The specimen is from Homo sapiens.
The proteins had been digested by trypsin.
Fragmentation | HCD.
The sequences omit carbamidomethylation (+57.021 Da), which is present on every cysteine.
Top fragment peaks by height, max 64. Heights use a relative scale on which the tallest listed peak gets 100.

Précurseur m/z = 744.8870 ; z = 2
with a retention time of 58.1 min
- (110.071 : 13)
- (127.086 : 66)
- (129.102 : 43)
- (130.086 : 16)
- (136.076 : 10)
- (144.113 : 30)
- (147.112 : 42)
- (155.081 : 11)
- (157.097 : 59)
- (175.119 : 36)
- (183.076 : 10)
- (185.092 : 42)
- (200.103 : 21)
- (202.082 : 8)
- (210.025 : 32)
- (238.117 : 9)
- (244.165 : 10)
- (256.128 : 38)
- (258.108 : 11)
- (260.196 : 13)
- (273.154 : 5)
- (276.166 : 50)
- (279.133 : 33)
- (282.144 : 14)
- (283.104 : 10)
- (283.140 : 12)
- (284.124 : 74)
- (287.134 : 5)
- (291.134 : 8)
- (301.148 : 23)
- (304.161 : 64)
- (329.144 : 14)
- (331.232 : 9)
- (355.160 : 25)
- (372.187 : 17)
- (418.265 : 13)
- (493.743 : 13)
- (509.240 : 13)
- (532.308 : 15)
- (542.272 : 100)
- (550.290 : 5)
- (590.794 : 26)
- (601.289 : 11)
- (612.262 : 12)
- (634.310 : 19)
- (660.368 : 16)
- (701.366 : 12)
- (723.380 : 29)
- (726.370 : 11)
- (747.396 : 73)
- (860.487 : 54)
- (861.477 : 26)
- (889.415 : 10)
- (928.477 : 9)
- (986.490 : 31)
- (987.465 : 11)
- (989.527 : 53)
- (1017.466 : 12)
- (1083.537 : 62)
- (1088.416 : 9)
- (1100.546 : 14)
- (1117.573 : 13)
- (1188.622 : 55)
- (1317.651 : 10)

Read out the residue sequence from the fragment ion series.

The precursor ion at m/z 744.8870 carries charge 2+, so its neutral mass is 1487.759 Da.

Take water plus a proton (19.018) as the start and read the y series from the C-terminus:
y1 147.112: +128.094 = K
y2 260.196: +113.084 = L/I
y3 331.232: +71.036 = A
y4 418.265: +87.033 = S
y5 532.308: +114.043 = N
y6 660.368: +128.060 = Q
y7 747.396: +87.028 = S
y8 860.487: +113.091 = L/I
y9 989.527: +129.040 = E
y10 1117.573: +128.046 = Q
y11 1188.622: +71.049 = A
y12 1317.651: +129.029 = E
Delta mass, final y ion to intact peptide (MH+): 171.12 = K with the terminal +43.01

From a start of one proton (1.007), the b ions read from the N-terminal end:
b2 301.148: +300.141 = tentatively H + Y, or N + W, order unknown
b3 372.187: +71.039 = A

Record: peptide [+43.0058]-KEAQELSQNSAIK, matched; mass 1487.758 Da, calculated. The mass differences alone cannot distinguish L from I.

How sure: confident
What each peak is:
y1-H2O 129.102
y1-NH3 130.086
a1 144.113
y1 147.112
y2 260.196
a2 273.154
b2-H2O 283.140
b2-NH3 284.124
b2 301.148
internal EAQ 329.144
y3 331.232
b3-NH3 355.160
b3 372.187
y4 418.265
y5 532.308
y10-H2O^2+ 550.290
b5-NH3 612.262
y6 660.368
y7 747.396
y8 860.487
y9 989.527
y10-NH3 1100.546
y10 1117.573
y11 1188.622
y12 1317.651